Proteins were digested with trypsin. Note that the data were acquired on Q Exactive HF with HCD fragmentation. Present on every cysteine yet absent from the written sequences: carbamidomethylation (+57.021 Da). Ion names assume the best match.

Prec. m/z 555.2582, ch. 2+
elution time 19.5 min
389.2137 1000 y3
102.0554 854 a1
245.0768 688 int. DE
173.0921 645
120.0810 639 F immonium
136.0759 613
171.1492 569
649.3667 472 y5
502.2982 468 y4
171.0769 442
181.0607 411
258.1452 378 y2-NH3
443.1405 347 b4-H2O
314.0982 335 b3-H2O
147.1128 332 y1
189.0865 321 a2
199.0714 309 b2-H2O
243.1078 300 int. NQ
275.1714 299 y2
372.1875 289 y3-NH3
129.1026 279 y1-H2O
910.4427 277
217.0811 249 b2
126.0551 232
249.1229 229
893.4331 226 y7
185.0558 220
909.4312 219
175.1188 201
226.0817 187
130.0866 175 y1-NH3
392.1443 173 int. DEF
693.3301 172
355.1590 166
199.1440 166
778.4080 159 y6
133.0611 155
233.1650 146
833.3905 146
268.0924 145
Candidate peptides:
* ESDEFINQK (0.99)
Elemental formula: C47H72N12O19
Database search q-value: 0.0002
Neutral mass: 1108.502 Da